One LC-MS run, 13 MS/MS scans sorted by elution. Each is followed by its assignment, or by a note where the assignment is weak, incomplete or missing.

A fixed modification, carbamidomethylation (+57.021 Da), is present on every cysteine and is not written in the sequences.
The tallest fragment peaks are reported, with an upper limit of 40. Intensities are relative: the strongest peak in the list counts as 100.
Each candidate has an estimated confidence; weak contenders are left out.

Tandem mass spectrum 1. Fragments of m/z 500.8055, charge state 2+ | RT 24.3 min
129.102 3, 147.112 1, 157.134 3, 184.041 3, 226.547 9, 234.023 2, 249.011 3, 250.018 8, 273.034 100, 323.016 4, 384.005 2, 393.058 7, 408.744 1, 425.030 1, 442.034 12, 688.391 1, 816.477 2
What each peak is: 129.102 y1-H2O | 147.112 y1 | 157.134 a2 | 408.744 y7++ | 688.391 y6 | 816.477 y7
Proposed sequence: AIKEGLLEK
Confidence: highly likely
Precursor mass error: +0.0 ppm | Organism: Fervidobacterium changbaicum | Precursor neutral mass: 999.596 Da

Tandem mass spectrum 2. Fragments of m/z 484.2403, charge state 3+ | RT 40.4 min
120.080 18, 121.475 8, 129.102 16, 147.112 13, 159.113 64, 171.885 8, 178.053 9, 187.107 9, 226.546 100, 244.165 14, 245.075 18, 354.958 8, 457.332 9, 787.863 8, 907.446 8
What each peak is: 120.080 imm. F | 129.102 y1-H2O | 147.112 y1 | 159.113 a2 | 187.107 b2 | 244.165 y2 | 245.075 DE internal | 907.446 y8
Proposed sequence: SVDEIFDKSGEPK
Confidence: highly likely
Precursor mass error: +0.2 ppm | Precursor neutral mass: 1449.699 Da

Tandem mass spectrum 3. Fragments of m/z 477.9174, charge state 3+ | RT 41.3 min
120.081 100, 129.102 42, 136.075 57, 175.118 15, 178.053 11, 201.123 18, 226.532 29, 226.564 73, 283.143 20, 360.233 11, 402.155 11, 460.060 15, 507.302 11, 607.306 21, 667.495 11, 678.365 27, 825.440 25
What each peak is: 120.081 imm. F | 136.075 imm. Y | 175.118 y1 | 201.123 LS internal | 360.233 y3 | 507.302 y4 | 607.306 b5 | 678.365 y6 | 825.440 y7
Proposed sequence: KDLSYFGNFGKR
Confidence: highly likely
Precursor mass error: -0.2 ppm | Precursor neutral mass: 1430.730 Da

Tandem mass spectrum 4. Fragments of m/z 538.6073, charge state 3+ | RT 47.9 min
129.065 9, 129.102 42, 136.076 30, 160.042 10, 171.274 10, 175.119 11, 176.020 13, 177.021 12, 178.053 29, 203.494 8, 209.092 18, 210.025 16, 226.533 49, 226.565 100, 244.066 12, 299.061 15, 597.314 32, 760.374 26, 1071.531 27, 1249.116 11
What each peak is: 136.076 imm. Y | 175.119 y1 | 597.314 y5 | 760.374 y6 | 1071.531 y9
Proposed sequence: NKDGKPDVYGFAFR
Confidence: highly likely
Precursor mass error: +0.2 ppm | Precursor neutral mass: 1612.800 Da

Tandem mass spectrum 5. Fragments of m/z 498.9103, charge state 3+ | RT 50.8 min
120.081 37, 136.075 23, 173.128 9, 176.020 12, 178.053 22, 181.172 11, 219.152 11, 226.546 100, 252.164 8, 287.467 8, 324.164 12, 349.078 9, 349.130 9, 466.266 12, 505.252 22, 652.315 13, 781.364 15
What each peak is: 120.081 imm. F | 136.075 imm. Y | 324.164 b3 | 505.252 y4 | 652.315 y5 | 781.364 y6
Proposed sequence: VHSVYQEFGICR
Confidence: highly likely
Precursor mass error: +0.4 ppm | Precursor neutral mass: 1493.709 Da

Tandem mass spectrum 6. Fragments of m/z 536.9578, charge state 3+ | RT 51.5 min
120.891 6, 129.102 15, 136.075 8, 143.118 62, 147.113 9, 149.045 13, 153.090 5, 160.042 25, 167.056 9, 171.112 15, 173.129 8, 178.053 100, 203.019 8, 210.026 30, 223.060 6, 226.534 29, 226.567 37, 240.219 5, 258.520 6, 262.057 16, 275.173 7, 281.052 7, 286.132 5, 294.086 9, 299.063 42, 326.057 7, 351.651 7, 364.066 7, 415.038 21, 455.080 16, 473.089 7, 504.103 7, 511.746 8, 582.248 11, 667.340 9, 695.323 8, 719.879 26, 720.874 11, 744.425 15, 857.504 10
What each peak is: 129.102 y1-H2O | 143.118 a2 | 147.113 y1 | 171.112 b2 | 275.173 y3 | 719.879 y13++ | 744.425 y7 | 857.504 y8
Proposed sequence: AVSIEDHIIINEGAK
Confidence: highly likely
Precursor mass error: -0.2 ppm | Precursor neutral mass: 1607.852 Da

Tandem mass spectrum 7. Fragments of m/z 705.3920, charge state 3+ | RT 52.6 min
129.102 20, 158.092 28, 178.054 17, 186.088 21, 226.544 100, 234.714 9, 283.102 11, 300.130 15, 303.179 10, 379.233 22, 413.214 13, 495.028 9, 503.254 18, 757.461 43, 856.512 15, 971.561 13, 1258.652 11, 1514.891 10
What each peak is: 129.102 y1-H2O | 158.092 a2 | 186.088 b2 | 283.102 b3-NH3 | 300.130 b3 | 379.233 y7++ | 413.214 b4 | 757.461 y7 | 856.512 y8 | 971.561 y9 | 1258.652 b11
Proposed sequence: NANLVFKDQIDVPASNLKK
Confidence: highly likely
Precursor mass error: +0.5 ppm | Precursor neutral mass: 2113.154 Da

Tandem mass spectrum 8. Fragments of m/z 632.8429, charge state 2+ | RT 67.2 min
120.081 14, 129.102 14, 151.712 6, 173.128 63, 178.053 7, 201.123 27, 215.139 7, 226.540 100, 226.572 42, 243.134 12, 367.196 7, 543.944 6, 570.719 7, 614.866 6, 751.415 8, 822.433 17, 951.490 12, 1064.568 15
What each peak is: 129.102 y1-H2O | 173.128 a2 | 201.123 b2 | 367.196 y3 | 822.433 y8 | 1064.568 y10
Proposed sequence: TVLEAAAELGYK
Confidence: highly likely
Precursor mass error: +0.1 ppm | Precursor neutral mass: 1263.671 Da

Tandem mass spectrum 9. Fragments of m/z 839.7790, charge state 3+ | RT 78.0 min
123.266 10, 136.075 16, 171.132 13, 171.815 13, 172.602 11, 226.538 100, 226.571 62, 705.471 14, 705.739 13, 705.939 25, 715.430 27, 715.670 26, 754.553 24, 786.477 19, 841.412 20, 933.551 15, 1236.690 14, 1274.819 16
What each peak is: 136.075 imm. Y | 715.430 y7 | 786.477 y8 | 933.551 y9 | 1236.690 y12
Proposed sequence: TDGKFAQLGVTYTTTFAPVTVTAK
Confidence: about even
Precursor neutral mass: 2516.315 Da

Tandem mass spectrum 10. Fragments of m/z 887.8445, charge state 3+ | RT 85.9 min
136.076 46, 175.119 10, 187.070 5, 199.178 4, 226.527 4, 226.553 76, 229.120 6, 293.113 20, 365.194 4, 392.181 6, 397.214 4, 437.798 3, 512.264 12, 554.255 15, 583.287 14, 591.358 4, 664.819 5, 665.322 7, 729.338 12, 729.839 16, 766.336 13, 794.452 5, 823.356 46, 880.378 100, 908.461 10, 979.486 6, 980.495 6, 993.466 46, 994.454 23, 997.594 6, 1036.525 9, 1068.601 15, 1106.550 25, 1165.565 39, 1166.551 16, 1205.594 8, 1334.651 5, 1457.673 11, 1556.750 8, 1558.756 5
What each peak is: 591.358 b11++ | 997.594 b9 | 1068.601 y10
Proposed sequence: TLVEKDVIVIAAGGGGIPVIQENGALK
Confidence: about even
Precursor neutral mass: 2660.512 Da

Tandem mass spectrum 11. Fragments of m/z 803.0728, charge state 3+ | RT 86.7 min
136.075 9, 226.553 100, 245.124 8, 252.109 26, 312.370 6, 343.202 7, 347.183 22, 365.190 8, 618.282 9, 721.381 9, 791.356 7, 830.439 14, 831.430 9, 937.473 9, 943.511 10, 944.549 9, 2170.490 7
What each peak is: 252.109 b2 | 347.183 b3-H2O | 365.190 b3 | 618.282 y6 | 830.439 y8 | 943.511 y9
Proposed sequence: HNLPFVDIFDEHIVINENGGK
Confidence: highly likely
Precursor mass error: -0.1 ppm | Precursor neutral mass: 2406.197 Da

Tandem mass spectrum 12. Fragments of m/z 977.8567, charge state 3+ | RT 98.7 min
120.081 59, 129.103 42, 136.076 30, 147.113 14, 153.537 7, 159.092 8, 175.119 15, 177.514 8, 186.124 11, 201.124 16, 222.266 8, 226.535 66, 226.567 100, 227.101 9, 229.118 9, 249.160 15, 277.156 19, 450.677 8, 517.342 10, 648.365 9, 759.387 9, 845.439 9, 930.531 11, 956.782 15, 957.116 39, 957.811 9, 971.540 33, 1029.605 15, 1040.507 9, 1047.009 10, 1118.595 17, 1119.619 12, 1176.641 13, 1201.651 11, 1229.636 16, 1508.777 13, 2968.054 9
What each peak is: 120.081 imm. F | 129.103 y1-H2O | 136.076 imm. Y | 147.113 y1 | 249.160 a2 | 277.156 b2 | 517.342 y4 | 930.531 b8 | 971.540 y8 | 1029.605 b9 | 1118.595 y9 | 1229.636 y10-NH3
Proposed sequence: IYSLKPDIVFTFGGFQFPEVEKLEK
Confidence: highly likely
Precursor mass error: +0.4 ppm | Precursor neutral mass: 2930.548 Da

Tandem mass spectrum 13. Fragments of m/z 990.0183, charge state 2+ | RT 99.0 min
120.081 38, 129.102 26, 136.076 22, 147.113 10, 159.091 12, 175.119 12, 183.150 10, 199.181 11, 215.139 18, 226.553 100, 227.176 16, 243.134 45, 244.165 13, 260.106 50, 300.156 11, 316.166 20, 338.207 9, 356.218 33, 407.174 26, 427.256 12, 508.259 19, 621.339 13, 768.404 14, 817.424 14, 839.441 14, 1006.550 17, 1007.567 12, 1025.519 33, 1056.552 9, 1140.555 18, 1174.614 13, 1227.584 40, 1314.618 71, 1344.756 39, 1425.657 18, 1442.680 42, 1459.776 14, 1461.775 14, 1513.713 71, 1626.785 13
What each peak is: 120.081 imm. F | 129.102 y1-H2O | 147.113 y1 | 260.106 b2 | 407.174 b3 | 1006.550 y10 | 1344.756 y13 | 1459.776 y14
Proposed sequence: VCFIDPLQGTALAEFAVK
Confidence: highly likely
Precursor mass error: -0.7 ppm | Organism: Fervidobacterium changbaicum | Precursor neutral mass: 1978.022 Da

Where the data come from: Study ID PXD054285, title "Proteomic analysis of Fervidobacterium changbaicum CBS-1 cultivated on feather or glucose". Taxonomy: Fervidobacterium changbaicum. Bead-beating protein extraction, short SDS-PAGE migration, single band excision, cysteine alkylation, trypsin digestion; Exploris 480 data-dependent acquisition, label-free spectral counting. Conditions of this sample: strain: CBS-1; genome: CP026721. Cleavage enzyme: trypsin. Instrument used: Orbitrap Exploris 480.